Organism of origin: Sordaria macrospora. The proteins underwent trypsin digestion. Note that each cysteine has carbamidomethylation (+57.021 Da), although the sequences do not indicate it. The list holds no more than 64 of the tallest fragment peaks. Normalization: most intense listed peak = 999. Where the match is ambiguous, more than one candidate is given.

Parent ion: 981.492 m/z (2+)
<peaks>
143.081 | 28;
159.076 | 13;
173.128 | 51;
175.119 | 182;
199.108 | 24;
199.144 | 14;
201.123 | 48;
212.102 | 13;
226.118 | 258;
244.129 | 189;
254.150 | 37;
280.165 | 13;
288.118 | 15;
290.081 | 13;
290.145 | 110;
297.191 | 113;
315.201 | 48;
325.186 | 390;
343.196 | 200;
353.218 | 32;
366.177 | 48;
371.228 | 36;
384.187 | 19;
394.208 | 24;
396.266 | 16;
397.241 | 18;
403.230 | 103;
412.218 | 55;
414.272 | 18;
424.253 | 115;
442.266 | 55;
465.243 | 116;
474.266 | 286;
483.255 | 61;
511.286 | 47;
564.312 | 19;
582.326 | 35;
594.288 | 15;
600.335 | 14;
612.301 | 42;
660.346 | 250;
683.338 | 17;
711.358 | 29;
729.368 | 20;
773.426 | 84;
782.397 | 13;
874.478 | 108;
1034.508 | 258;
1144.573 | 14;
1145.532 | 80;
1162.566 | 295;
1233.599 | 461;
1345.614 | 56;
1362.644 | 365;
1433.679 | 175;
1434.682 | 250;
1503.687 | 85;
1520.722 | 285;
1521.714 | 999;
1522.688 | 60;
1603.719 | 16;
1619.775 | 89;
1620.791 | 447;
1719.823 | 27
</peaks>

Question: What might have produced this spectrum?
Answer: {"AATVVSAEAQCTLWALDR": "firm"}

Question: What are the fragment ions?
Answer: 143.081 is b(2)+; 159.076 is internal SA; 173.128 is internal TV-CO; 175.119 is y(1)+; 199.144 is internal VV; 201.123 is internal TV; 226.118 is b(3)-H2O+; 244.129 is b(3)+; 288.118 is internal SAE; 290.145 is y(2)+; 315.201 is a(4)+; 325.186 is b(4)-H2O+; 343.196 is b(4)+; 371.228 is internal ATVV; 403.230 is y(3)+; 414.272 is a(5)+; 424.253 is b(5)-H2O+; 442.266 is b(5)+; 474.266 is y(4)+; 511.286 is b(6)-H2O+; 582.326 is b(7)-H2O+; 600.335 is b(7)+; 660.346 is y(5)+; 711.358 is b(8)-H2O+; 729.368 is b(8)+; 773.426 is y(6)+; 782.397 is b(9)-H2O+; 874.478 is y(7)+; 1034.508 is y(8)+; 1145.532 is y(9)-NH3+; 1162.566 is y(9)+; 1233.599 is y(10)+; 1345.614 is y(11)-NH3+; 1362.644 is y(11)+; 1433.679 is y(12)+; 1434.682 is y(12)+ M+1; 1503.687 is y(13)-NH3+; 1520.722 is y(13)+; 1619.775 is y(14)+

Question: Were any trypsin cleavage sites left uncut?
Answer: Zero.

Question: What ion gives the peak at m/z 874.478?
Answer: The ion observed at m/z 874.478 is y(7)+. It represents the last 7 residues (TLWALDR), charge 1+.

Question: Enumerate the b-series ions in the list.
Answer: b2, b3, b4, b5, b7 and b8.

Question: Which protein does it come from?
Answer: cAMP-dependent protein kinase regulatory subunit (SMACR_03233, A0A8S9A2G6), residues 217 to 234.